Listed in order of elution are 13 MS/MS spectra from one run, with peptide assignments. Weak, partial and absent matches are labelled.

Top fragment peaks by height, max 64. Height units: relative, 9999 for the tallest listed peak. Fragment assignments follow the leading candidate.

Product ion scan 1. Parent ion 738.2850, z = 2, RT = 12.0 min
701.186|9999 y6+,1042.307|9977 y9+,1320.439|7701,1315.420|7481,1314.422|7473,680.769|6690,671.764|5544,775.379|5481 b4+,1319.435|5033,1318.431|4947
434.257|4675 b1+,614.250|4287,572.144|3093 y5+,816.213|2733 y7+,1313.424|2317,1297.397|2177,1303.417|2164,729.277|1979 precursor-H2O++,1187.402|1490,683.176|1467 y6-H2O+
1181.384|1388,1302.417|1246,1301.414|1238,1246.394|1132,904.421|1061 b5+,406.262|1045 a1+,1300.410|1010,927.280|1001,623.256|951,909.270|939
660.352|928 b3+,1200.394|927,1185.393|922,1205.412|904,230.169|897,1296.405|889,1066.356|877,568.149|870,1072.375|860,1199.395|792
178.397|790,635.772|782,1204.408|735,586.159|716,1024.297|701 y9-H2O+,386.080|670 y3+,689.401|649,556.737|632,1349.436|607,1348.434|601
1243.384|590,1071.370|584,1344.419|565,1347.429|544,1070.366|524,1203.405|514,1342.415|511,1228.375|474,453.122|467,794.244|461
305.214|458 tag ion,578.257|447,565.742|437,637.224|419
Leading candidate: [TMTpro]-EPEDEGEDDD with a sodium ion in place of a proton (+21.982 Da); the site is not settled
Estimated probability: 0.90
Source protein: Acidic leucine-rich nuclear phosphoprotein 32 family member A (ANP32A, P39687)

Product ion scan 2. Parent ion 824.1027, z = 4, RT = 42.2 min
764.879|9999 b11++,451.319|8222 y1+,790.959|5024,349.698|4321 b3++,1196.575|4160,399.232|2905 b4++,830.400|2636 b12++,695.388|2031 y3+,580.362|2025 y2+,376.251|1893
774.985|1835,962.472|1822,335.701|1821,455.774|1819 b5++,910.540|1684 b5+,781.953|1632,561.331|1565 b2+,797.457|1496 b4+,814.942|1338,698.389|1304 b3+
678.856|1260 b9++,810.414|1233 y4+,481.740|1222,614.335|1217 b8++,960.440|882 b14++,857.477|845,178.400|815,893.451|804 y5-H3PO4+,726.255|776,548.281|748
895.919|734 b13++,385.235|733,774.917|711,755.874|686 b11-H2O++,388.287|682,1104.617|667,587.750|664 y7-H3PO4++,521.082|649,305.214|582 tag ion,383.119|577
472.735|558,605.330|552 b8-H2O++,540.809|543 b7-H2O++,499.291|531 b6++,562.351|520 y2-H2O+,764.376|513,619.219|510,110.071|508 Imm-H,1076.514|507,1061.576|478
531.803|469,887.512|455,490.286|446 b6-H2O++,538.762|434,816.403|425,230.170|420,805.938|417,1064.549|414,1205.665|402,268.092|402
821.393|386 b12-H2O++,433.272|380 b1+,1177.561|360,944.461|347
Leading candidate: [TMTpro]-QQHVISTEEGDMMETNS[Phospho]T[Phospho]DDEK[TMTpro] as its M+1 isotope
Estimated probability: 0.85
Lower-ranked matches: [TMTpro]-QQHVISTEEGDMMET[Phospho]NST[Phospho]DDEK[TMTpro] as its M+1 isotope (confidence 0.05)
Molecular formula: C115[13C]14H210N30[15N]4O57P2S2; Backbone bonds with an ion: 16 of 21; Source protein: Histone deacetylase complex subunit SAP130 (SAP130, Q9H0E3); Order not shown by the fragments: T7-E8, G10-D11, T15-T18

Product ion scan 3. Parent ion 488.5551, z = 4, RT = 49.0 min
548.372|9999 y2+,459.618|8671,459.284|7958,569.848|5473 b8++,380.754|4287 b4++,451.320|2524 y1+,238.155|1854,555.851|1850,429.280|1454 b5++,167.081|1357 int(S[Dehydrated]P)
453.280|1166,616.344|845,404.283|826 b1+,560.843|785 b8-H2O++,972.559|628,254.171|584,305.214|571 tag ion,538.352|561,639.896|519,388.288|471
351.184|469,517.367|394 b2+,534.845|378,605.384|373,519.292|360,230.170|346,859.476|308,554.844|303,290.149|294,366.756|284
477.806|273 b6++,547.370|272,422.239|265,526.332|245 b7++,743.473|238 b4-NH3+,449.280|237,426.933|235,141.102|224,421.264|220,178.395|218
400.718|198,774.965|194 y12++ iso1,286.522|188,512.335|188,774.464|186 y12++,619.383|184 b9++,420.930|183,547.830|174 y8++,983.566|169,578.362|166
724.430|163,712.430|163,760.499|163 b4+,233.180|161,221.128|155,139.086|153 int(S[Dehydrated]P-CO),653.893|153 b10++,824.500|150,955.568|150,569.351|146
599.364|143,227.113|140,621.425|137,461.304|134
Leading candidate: [TMTpro]-VISRPPPSVS[Dehydrated]PPK[TMTpro]
Estimated probability: 0.80
Lower-ranked matches: [TMTpro]-VISRPPPS[Dehydrated]VSPPK[TMTpro] (confidence 0.10)
Source protein: Lysine-specific demethylase 2B (KDM2B, Q8NHM5)

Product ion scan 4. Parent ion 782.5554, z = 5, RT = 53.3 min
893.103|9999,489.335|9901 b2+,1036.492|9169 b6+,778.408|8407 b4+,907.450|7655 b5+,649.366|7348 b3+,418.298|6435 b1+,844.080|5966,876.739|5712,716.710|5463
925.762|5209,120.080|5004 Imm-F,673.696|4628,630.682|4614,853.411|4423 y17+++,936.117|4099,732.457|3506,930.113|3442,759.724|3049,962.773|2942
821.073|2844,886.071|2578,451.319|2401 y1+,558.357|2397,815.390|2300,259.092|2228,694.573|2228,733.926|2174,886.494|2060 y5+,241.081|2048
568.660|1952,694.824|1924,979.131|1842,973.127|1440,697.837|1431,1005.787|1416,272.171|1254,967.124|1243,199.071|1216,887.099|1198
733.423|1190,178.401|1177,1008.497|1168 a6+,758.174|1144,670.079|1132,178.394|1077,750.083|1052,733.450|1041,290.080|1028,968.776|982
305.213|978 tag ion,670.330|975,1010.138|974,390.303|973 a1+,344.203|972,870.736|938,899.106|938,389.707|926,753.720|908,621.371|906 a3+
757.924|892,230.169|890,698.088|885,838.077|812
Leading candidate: [TMTpro]-IAC[Carbamidomethyl]EEEFS[Phospho]DS[Phospho]EEEGEGGRK[TMTpro]NSSNFK[TMTpro] as its M+1 isotope
Estimated probability: 0.65
Lower-ranked matches: [TMTpro]-IAC[Carbamidomethyl]EEEFSDSEEEGEGGRK[TMTpro]NS[Phospho]S[Phospho]NFK[TMTpro] as its M+1 isotope (confidence 0.05)

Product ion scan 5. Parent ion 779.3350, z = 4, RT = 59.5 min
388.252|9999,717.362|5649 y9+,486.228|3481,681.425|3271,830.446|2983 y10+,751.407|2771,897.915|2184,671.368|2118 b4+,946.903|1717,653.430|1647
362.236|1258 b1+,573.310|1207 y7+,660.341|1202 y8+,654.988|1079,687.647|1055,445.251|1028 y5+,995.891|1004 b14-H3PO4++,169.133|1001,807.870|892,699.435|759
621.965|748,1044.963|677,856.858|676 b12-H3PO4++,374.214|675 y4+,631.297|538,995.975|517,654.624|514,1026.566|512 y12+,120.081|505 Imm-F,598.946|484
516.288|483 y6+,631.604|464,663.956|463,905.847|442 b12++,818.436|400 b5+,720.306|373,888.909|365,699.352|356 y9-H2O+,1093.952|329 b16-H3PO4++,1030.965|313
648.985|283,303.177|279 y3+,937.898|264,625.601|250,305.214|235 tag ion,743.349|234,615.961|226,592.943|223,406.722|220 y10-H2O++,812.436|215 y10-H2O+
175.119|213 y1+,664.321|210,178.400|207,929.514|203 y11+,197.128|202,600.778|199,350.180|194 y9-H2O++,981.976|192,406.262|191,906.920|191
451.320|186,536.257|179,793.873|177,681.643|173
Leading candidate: [TMTpro]-GPPDFS[Phospho]S[Phospho]DEEREPT[Phospho]PVLGSGAAAAGR
Estimated probability: 0.95
Molecular formula: C116[13C]7H196N33[15N]2O53P3; Backbone bonds with an ion: 15 of 25; Source protein: Lamina-associated polypeptide 2, isoform alpha (TMPO, P42166); Order not shown by the fragments: P2-D4, S6-E12, P13-T14, A24-G25

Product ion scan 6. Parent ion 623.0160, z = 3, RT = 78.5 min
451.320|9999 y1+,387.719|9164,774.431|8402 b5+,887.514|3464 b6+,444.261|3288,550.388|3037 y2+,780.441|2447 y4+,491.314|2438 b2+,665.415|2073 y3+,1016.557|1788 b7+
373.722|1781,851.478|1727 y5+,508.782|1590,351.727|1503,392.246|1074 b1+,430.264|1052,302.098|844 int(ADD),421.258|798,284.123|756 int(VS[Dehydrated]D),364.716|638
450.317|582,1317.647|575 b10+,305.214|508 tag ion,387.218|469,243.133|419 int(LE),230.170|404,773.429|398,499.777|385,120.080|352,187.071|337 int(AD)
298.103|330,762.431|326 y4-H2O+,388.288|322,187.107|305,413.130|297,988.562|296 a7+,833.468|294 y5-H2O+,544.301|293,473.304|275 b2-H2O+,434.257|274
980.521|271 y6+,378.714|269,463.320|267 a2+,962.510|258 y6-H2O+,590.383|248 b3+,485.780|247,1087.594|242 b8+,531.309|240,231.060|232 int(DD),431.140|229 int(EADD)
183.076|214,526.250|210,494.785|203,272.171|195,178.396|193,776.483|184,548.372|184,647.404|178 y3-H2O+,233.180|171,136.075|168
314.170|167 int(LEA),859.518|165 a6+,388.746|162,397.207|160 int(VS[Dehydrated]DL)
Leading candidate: [TMTpro]-SVVS[Dehydrated]DLEADDVK[TMTpro]
Estimated probability: 0.85
Molecular formula: C69[13C]14H137N15[15N]4O28; Backbone bonds with an ion: 10 of 11; Source protein: DNA topoisomerase 2-alpha (TOP2A, P11388); Order not shown by the fragments: S4-D5

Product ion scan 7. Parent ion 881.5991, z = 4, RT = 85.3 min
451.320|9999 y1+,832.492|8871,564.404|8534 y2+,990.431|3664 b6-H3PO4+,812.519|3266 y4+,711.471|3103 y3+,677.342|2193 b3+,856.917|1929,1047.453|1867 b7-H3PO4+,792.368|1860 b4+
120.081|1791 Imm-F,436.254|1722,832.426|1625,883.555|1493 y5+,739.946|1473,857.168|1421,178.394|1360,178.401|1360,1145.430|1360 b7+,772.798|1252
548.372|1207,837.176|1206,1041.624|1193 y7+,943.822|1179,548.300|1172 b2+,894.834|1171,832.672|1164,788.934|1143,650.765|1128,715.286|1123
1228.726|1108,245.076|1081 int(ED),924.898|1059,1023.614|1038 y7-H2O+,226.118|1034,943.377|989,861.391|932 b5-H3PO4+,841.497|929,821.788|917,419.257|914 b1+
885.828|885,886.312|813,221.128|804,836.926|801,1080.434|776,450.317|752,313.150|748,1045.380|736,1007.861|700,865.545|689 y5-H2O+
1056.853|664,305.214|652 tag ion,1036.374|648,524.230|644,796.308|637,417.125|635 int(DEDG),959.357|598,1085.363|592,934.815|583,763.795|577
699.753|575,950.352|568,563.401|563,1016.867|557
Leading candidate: [TMTpro]-NEEDS[Phospho]EGS[Phospho]S[Phospho]DEDEDEDGVSAATFLK[TMTpro]
Estimated probability: 0.45
Lower-ranked matches: [TMTpro]-NEEDS[Phospho]EGSS[Phospho]DEDEDEDGVS[Phospho]AATFLK[TMTpro] (confidence 0.35); [TMTpro]-NEEDS[Phospho]EGS[Phospho]SDEDEDEDGVS[Phospho]AATFLK[TMTpro] (confidence 0.15)

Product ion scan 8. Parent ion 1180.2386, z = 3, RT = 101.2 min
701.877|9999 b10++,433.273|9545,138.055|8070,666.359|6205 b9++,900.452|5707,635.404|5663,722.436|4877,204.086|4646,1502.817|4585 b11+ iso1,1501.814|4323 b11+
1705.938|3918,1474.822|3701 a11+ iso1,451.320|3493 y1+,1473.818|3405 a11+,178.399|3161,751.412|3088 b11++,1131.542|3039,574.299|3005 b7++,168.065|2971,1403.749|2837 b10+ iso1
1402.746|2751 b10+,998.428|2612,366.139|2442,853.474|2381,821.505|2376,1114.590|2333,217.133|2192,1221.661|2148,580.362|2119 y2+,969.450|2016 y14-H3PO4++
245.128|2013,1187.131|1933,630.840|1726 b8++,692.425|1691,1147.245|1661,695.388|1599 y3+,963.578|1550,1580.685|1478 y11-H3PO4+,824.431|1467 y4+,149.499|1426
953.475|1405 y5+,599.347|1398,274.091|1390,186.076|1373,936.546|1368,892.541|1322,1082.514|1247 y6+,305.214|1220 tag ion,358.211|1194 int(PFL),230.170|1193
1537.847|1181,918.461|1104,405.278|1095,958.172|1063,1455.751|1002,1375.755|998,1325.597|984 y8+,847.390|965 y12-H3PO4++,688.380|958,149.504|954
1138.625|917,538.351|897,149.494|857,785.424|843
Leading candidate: [TMTpro]-IRAEEEDLAAVPFLAS[Phospho]DNEEEEDEK[TMTpro] as its M+2 isotope
Estimated probability: 0.99
Molecular formula: C136[13C]14H237N32[15N]4O59P; Backbone bonds with an ion: 12 of 24; Source protein: E3 ubiquitin-protein ligase HERC2 (HERC2, O95714); Order not shown by the fragments: I1-D7, P12-D17, N18-E19

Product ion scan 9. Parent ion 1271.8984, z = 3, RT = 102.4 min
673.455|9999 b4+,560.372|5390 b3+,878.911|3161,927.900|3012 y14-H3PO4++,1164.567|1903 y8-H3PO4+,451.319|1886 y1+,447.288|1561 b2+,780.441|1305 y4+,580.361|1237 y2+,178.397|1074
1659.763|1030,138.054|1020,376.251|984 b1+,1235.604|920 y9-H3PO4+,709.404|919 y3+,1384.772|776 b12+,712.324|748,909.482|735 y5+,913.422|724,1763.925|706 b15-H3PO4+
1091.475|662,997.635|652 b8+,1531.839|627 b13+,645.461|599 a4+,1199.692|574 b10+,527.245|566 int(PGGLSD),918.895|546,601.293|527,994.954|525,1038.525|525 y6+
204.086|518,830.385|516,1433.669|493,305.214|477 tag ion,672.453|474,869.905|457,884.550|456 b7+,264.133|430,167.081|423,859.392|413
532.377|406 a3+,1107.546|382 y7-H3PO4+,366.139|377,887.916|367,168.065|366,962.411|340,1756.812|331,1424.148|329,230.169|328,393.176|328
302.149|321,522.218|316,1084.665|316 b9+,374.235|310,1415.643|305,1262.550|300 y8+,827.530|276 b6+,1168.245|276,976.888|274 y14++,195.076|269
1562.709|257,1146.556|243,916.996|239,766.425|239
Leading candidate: [TMTpro]-AALIPGGLSDGQFYS[Phospho]PPES[Phospho]EAGS[Phospho]EEAEEK[TMTpro]
Estimated probability: 0.99
Molecular formula: C144[13C]14H246N33[15N]4O65P3; Backbone bonds with an ion: 19 of 28; Source protein: STARD3 N-terminal-like protein (STARD3NL, O95772); Order not shown by the fragments: P5-G6, G11-Q12, Y14-S15, P16-A21, G22-S23

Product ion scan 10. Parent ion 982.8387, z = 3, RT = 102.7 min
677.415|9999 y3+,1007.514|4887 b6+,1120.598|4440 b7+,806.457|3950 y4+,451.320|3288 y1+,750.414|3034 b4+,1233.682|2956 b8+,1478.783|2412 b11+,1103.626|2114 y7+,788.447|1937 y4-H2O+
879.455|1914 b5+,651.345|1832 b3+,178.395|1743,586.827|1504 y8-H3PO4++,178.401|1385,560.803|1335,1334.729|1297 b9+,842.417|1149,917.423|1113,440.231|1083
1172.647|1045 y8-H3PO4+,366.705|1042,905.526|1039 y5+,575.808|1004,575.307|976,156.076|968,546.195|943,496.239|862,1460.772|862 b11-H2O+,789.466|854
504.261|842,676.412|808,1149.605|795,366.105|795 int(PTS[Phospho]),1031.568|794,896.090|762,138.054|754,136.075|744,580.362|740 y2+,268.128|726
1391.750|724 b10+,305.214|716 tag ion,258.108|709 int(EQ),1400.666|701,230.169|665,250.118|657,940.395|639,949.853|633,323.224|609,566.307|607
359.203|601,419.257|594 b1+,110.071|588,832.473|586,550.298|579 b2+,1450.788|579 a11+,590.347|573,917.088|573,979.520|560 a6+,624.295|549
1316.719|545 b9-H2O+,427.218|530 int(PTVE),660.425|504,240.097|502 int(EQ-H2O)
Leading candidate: [TMTpro]-NMTVEQLLTGSPTS[Phospho]PTVEPEK[TMTpro]
Estimated probability: 0.98
Molecular formula: C112[13C]14H211N26[15N]4O45PS; Backbone bonds with an ion: 17 of 20; Source protein: (E3-independent) E2 ubiquitin-conjugating enzyme (UBE2O, Q9C0C9); Order not shown by the fragments: P12-S14, P15-T16

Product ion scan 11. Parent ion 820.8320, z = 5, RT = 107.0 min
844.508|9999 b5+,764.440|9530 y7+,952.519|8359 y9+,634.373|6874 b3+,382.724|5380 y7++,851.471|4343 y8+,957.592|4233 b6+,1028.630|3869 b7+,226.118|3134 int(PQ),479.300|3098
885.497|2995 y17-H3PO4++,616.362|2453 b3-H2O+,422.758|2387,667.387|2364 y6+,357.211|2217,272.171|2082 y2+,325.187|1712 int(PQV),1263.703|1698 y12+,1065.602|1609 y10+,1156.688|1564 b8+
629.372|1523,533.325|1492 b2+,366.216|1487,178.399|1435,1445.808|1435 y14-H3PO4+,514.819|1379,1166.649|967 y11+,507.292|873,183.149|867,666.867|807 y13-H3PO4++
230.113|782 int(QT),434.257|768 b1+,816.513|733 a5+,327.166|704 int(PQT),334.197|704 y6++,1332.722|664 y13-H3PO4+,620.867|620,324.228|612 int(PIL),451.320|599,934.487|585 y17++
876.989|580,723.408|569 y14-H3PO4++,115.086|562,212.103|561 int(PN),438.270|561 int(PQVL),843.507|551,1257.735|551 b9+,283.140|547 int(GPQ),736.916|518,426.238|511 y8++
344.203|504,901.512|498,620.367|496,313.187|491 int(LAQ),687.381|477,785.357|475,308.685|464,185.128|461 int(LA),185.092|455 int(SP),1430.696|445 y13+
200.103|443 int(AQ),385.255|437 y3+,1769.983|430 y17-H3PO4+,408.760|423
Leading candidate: [TMTpro]-EVTPILAQTQSSGPQTSTTPQVLS[Phospho]PTITSPPNALPR as its M+1 isotope
Estimated probability: 0.98
Molecular formula: C169[13C]7H294N45[15N]2O62P; Backbone bonds with an ion: 19 of 35; Source protein: Cell division cycle protein 27 homolog (CDC27, P30260); Order not shown by the fragments: P4-I5, Q10-T19, P20-L23, P31-A33, P35-R36

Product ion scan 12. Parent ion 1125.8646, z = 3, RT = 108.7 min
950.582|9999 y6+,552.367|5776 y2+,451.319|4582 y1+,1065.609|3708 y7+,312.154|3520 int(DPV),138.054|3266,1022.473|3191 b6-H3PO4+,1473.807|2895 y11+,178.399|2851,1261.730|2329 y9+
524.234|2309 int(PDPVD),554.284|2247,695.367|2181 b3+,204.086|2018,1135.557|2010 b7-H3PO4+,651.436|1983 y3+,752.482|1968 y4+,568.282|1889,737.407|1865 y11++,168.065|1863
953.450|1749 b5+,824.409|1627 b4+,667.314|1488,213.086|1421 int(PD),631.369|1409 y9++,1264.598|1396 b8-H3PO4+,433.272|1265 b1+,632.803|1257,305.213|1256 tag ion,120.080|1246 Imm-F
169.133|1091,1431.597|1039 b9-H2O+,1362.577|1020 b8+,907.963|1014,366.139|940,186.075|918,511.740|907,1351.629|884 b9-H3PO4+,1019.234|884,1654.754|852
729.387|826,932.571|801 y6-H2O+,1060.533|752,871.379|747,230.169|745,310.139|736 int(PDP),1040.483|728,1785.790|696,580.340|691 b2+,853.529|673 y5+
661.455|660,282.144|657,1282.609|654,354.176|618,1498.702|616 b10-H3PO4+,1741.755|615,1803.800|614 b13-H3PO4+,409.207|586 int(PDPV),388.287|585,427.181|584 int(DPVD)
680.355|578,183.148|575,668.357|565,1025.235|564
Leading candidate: [TMTpro]-QFDEES[Phospho]LESFSSMPDPVDPTTVTK[TMTpro] as its M+1 isotope
Estimated probability: 0.99
Molecular formula: C132[13C]14H227N28[15N]4O54PS; Backbone bonds with an ion: 15 of 23; Source protein: Pericentriolar material 1 protein (PCM1, Q15154); Order not shown by the fragments: S6-E8, S9-M13, P14-D15, P16-V17

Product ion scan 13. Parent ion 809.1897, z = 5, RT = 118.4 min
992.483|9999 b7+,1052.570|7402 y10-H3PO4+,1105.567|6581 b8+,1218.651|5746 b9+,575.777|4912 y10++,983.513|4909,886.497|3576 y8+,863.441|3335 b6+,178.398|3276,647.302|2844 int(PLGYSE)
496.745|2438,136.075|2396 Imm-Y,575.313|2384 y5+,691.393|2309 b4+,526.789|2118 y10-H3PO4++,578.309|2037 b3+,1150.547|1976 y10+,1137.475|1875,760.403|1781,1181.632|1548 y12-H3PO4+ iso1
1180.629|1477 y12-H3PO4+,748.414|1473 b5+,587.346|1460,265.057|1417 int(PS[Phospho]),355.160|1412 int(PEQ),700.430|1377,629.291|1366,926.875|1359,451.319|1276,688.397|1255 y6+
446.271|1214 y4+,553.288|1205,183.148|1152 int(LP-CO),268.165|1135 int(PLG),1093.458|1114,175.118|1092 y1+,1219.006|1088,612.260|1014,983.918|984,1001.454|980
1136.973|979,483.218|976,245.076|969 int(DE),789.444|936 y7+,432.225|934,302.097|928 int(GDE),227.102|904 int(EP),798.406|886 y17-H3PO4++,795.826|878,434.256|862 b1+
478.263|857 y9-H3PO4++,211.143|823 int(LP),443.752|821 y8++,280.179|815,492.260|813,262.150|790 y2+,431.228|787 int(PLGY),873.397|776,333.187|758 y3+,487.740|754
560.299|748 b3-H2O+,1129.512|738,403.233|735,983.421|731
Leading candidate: [TMTpro]-EGSLGDELLPLGYSEPEQQ[Deamidated]EGASAGAPS[Phospho]PTLELASR as its M+1 isotope
Estimated probability: 0.40
Lower-ranked matches: [TMTpro]-EGSLGDELLPLGYSEPEQ[Deamidated]QEGASAGAPS[Phospho]PTLELASR as its M+1 isotope (confidence 0.35); [TMTpro]-EGSLGDELLPLGYSEPEQQEGASAGAPS[Phospho]PTLELASR as its M+2 isotope (confidence 0.15)
Source protein: BTB/POZ domain-containing protein KCTD12 (KCTD12, Q96CX2)

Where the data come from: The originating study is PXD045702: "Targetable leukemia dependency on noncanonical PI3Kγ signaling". In terms of species, the sample is from Homo sapiens. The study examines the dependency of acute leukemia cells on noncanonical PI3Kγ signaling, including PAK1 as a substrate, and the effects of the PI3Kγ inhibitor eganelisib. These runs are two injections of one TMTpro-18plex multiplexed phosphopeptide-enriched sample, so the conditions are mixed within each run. Recorded for this sample: extract: phosphopeptide enrichment (Fe-NTA). Digestion protease: trypsin. MS instrument: Orbitrap Fusion Lumos | fragmentation: HCD.